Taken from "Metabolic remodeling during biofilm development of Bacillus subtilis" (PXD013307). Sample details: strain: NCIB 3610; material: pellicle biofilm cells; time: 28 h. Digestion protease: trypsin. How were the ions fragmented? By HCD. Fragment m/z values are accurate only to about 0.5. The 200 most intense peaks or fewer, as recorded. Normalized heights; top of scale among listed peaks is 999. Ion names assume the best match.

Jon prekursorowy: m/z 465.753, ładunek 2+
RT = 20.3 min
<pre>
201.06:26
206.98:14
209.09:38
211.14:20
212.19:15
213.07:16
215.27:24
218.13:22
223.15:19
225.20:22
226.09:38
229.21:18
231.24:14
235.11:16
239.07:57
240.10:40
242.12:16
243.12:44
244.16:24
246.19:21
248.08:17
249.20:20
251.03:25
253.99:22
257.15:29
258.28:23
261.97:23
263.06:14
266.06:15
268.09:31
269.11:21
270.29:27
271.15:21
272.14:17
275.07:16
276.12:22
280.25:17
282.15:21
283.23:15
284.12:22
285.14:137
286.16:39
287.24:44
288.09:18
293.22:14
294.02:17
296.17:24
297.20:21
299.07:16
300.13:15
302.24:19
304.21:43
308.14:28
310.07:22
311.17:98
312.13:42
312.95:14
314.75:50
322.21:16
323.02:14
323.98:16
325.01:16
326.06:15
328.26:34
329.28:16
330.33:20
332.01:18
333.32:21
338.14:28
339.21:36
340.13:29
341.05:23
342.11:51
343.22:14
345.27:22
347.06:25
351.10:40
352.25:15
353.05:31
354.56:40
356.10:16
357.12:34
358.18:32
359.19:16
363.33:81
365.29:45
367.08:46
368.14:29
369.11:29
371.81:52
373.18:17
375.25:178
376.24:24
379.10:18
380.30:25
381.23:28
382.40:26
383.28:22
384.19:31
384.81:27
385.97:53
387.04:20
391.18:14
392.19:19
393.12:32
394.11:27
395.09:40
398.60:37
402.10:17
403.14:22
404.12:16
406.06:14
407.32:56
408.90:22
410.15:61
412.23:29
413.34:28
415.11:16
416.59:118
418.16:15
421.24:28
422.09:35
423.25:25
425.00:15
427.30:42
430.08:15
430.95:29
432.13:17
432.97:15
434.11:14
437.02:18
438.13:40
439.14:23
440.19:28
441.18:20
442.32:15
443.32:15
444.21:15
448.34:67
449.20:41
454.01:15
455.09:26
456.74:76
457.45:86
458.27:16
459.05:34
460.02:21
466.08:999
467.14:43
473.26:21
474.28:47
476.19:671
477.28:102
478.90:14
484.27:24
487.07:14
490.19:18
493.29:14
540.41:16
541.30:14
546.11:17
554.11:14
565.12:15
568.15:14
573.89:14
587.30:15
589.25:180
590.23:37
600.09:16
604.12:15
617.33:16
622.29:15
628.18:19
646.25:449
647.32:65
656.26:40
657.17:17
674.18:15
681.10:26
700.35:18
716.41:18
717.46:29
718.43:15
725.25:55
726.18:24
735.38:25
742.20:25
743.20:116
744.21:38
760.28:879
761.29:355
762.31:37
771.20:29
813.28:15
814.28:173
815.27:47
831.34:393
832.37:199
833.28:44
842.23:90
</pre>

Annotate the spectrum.
b3-NH3 (268.09), b3 (285.14), b4 (342.11), y3 (375.25), y3 isotope (376.24), y8 2+ (416.59), precursor-H2O 2+ (456.74), precursor-NH3 2+ (457.45), y4 (476.19), y4 isotope (477.28), y5 (589.25), y5 isotope (590.23), y6 (646.25), y6 isotope (647.32), y7-NH3 (743.20), y7-NH3 isotope (744.21), y7 (760.28), y7 isotope (761.29), y8-NH3 (814.28), y8-NH3 isotope (815.27), y8 (831.34), y8 isotope (832.37)

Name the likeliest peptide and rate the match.
VANGLTAER [high, 99%]

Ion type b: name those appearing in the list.
b3 and b4.

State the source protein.
DNA polymerase/3'-5' exonuclease PolX (polX, P94544), residues 377 to 385.

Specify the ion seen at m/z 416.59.
Peak m/z 416.59 -> y8 2+: the last 8 residues (ANGLTAER), charge 2+.